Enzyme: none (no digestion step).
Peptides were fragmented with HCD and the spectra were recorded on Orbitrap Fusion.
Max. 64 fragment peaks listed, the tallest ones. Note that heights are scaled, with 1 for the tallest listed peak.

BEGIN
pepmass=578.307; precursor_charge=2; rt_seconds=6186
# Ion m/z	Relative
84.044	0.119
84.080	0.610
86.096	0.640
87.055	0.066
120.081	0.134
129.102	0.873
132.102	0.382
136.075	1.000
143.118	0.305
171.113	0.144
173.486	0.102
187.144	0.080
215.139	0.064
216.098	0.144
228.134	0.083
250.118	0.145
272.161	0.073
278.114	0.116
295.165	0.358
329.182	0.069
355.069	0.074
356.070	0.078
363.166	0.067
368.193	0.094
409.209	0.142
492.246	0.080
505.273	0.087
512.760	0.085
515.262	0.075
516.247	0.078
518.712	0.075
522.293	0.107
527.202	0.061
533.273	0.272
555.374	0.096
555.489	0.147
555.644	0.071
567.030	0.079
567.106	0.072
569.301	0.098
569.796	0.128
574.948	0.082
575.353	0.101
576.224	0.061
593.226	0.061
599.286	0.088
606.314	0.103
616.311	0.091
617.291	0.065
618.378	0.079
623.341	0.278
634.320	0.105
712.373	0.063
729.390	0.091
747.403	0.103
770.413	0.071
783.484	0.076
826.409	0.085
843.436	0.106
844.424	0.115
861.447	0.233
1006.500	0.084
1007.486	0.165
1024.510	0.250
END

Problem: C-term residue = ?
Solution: Leucine or isoleucine, L/I.

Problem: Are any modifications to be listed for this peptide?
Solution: Nope.

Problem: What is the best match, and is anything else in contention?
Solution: GLTNFTLNYL - confident, 99%

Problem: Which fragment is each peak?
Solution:
86.096 → L/I immonium
87.055 → N immonium
120.081 → F immonium
132.102 → y1
136.075 → Y immonium
143.118 → a2
171.113 → b2
187.144 → internal LT-CO
215.139 → internal LT
216.098 → internal TN
228.134 → internal LN
250.118 → internal NY-CO
272.161 → b3
278.114 → internal NY
295.165 → y2
329.182 → internal LTN
363.166 → internal TNF
368.193 → b4-H2O
409.209 → y3
492.246 → internal TLNY
515.262 → b5-H2O
516.247 → b5-NH3
522.293 → y4
533.273 → b5
569.301 → parent-H2O^2+
569.796 → parent-NH3^2+
606.314 → y5-NH3
616.311 → b6-H2O
617.291 → b6-NH3
623.341 → y5
634.320 → b6
729.390 → b7-H2O
747.403 → b7
770.413 → y6
843.436 → b8-H2O
844.424 → b8-NH3
861.447 → b8
1006.500 → b9-H2O
1007.486 → b9-NH3
1024.510 → b9

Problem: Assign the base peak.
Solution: It is Y immonium at m/z 136.075: the immonium ion of tyrosine.

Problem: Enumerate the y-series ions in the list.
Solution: y1, y2, y3, y4, y5 and y6.

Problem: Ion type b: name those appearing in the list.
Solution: b2, b3, b5, b6, b7, b8 and b9.